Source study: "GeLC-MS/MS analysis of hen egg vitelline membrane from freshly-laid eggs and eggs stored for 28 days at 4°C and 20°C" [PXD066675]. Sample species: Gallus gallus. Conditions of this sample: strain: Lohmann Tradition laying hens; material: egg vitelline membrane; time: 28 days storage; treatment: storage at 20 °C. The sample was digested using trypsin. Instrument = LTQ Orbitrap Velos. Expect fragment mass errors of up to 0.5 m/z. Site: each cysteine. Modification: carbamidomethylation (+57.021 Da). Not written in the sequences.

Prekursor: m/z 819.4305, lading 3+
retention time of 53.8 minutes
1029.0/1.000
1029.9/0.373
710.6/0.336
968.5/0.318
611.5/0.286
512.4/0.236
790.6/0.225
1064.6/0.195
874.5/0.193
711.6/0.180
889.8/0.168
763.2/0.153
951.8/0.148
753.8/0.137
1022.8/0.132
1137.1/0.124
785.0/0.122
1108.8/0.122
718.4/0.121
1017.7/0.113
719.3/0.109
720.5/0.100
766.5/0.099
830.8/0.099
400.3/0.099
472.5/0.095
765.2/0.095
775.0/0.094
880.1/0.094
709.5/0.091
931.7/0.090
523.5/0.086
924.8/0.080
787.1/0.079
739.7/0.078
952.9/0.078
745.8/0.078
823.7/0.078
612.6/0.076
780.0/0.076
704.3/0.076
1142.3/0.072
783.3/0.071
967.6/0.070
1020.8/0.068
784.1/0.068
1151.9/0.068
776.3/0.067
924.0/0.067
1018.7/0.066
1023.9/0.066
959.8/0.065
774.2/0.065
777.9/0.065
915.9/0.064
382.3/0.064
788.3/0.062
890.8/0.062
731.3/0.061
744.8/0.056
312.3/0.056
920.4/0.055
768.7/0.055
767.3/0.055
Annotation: 312.3 -> y2 +HR, 512.4 -> y4 +TV, 611.5 -> y5 +V, 710.6 -> y6 +V, 823.7 -> y7 +L, 951.8 -> y8 +Q, 1022.8 -> y9 +A, 1151.9 -> y10 +E, 967.6 -> y17^2+, 763.2 -> y21^3+, 523.5 -> b6, 790.6 -> b9 +PVA, 1017.7 -> b11 +VQ, 753.8 -> b15^2+, 612.6 -> y5 iso1, 711.6 -> y6 iso1, 952.9 -> y8 iso1, 1018.7 -> b11 iso1
Best match: AVAGSHPVAVQCQEAQLVVTVHR
Match confidence: 99%
Bond coverage: 12 of 22; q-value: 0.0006; Source protein: Zona pellucida sperm-binding protein 3 (ZP3, P79762); Protein's organism: Gallus gallus; Measured neutral mass: 2455.270 Da